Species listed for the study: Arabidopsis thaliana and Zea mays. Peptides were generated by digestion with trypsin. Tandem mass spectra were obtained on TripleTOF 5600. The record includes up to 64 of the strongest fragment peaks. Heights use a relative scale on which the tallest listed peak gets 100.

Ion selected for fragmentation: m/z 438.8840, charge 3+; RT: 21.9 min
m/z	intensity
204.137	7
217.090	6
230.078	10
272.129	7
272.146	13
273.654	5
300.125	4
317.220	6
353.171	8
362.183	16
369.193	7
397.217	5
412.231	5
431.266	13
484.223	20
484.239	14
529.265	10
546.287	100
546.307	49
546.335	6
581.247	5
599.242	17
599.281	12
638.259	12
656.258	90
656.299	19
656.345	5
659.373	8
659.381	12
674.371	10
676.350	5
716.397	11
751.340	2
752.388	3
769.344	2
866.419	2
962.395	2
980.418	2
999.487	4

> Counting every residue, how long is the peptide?
Length: 12 residues.

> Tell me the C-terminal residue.
Lysine, i.e. K.

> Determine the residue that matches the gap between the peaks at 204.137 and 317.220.
gap=113.083; residue=leucine or isoleucine (L/I); residue mass=113.084

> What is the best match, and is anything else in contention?
#1 RDPDDGIDNIGK [very high]

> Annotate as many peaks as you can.
204.137 is y2, 230.078 is internal DN, 272.129 is b2, 273.654 is y5²⁺, 300.125 is b5²⁺, 317.220 is y3, 369.193 is b3, 431.266 is y4, 484.223 is b4, 529.265 is y5-NH3, 546.287 is y5, 581.247 is b5-H2O, 599.242 is b5, 638.259 is b6-H2O, 656.258 is b6, 659.373 is y6, 716.397 is y7, 751.340 is b7-H2O, 769.344 is b7, 980.418 is b9-H2O

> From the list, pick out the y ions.
y2, y3, y4, y5, y6 and y7.